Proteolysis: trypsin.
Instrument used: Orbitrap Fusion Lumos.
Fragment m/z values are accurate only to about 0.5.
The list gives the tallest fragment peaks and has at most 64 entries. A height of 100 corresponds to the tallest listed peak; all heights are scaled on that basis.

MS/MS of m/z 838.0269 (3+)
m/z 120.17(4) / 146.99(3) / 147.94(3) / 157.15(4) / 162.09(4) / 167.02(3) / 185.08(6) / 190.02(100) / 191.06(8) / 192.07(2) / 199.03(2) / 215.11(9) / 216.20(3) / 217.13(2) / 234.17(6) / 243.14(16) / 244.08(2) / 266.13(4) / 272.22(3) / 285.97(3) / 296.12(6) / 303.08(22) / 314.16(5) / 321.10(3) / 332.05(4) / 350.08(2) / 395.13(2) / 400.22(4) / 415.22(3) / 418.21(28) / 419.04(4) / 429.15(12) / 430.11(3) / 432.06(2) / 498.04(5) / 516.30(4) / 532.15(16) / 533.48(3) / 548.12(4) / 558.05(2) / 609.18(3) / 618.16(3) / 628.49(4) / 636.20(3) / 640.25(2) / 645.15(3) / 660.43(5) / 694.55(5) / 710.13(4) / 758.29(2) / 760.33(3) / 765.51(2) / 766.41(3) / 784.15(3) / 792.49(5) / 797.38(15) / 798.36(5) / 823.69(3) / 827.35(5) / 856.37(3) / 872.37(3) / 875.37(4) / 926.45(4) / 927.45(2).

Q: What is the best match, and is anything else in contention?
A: [Acetyl]-M[Oxidation]IEPSEDSFETMMEHKNPSSK, probability 0.99

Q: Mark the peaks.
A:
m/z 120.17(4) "none" / 146.99(3) "y1" / 147.94(3) "none" / 157.15(4) "none" / 162.09(4) "a1" / 167.02(3) "none" / 185.08(6) "none" / 190.02(100) "b1" / 191.06(8) "none" / 192.07(2) "none" / 199.03(2) "none" / 215.11(9) "none" / 216.20(3) "none" / 217.13(2) "none" / 234.17(6) "y2" / 243.14(16) "none" / 244.08(2) "none" / 266.13(4) "none" / 272.22(3) "none" / 285.97(3) "none" / 296.12(6) "none" / 303.08(22) "b2" / 314.16(5) "none" / 321.10(3) "y3" / 332.05(4) "none" / 350.08(2) "none" / 395.13(2) "none" / 400.22(4) "y4-H2O" / 415.22(3) "none" / 418.21(28) "y4" / 419.04(4) "y4 M+1" / 429.15(12) "none" / 430.11(3) "none" / 432.06(2) "b3" / 498.04(5) "none" / 516.30(4) "none" / 532.15(16) "y5" / 533.48(3) "none" / 548.12(4) "none" / 558.05(2) "none" / 609.18(3) "none" / 618.16(3) "none" / 628.49(4) "none" / 636.20(3) "none" / 640.25(2) "none" / 645.15(3) "none" / 660.43(5) "y6" / 694.55(5) "none" / 710.13(4) "none" / 758.29(2) "none" / 760.33(3) "none" / 765.51(2) "none" / 766.41(3) "none" / 784.15(3) "none" / 792.49(5) "none" / 797.38(15) "y7" / 798.36(5) "y7 M+1" / 823.69(3) "none" / 827.35(5) "none" / 856.37(3) "none" / 872.37(3) "none" / 875.37(4) "none" / 926.45(4) "y8" / 927.45(2) "y8 M+1".

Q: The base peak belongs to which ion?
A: You are looking at b1 at m/z 190.02, which corresponds to the first residue (M), charge 1+.

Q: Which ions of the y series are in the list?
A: y1, y2, y3, y4, y5, y6, y7 and y8.

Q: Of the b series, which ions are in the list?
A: b1, b2 and b3.

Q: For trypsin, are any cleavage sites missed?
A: Count: 1. Location: after K16.